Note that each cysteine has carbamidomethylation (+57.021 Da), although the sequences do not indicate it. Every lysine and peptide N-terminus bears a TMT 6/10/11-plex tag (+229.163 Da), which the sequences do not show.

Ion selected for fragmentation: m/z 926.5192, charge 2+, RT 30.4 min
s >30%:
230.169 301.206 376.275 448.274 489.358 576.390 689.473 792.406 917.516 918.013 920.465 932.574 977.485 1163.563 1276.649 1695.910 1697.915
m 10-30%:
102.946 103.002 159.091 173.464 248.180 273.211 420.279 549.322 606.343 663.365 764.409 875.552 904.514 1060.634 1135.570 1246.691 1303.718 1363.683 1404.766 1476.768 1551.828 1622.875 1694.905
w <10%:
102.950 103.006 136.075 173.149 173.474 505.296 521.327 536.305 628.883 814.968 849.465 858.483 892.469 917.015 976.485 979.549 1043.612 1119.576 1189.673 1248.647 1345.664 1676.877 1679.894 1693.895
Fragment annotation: 376.28 -> y1 +K, 489.36 -> y2 +L, 576.39 -> y3 +S, 689.47 -> y4 +L, 875.55 -> y5 +W, 932.57 -> y6 +G, 1060.63 -> y7 +Q, 1189.67 -> y8 +E, 1246.69 -> y9 +G, 1303.72 -> y10 +G, 1404.77 -> y11 +T, 1551.83 -> y12 +F, 301.21 -> b1 +A, 448.27 -> b2 +F, 549.32 -> b3 +T, 606.34 -> b4 +G, 663.37 -> b5 +G, 792.41 -> b6 +E, 920.47 -> b7 +Q, 977.49 -> b8 +G, 1163.56 -> b9 +W, 1276.65 -> b10 +L, 1363.68 -> b11 +S, 1476.77 -> b12 +L, 1043.61 -> y7-NH3, 1345.66 -> b11-H2O, 273.21 -> a1, 420.28 -> a2, 521.33 -> a3, 764.41 -> a6, 892.47 -> a7, 1135.57 -> a9, 1248.65 -> a10, 917.52 -> prec-H2O(2+), 918.01 -> prec-NH3(2+), 159.09 -> immonium W, 230.17 -> intact tag
ID: AFTGGEQGWLSLK (near certain, 99%)
Modifications: only the fixed ones; Chemical formula: C80[13C]8H136N18[15N]2O23; Theoretical neutral mass: 1851.0296 Da; Explained intensity: 78%; Bond coverage: 12 of 12; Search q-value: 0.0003; Protein match: NADH-cytochrome b5 reductase (CTHT_0060350, G0SF05); Residues: 92-104; Organism: Chaetomium thermophilum; Measured neutral mass: 1851.024 Da

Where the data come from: The sample was prepared from Thermochaetoides thermophila. Sample details: strain: CGMCC 3.17990; material: mycelium; medium: CCM medium; time: 3 days growth; temperature: 30, 50 and 55 °C mixed in one TMT set; fraction: 18. Proteins were proteolysed with trypsin. For these measurements the instrument was Q Exactive Plus and fragmentation was done by HCD.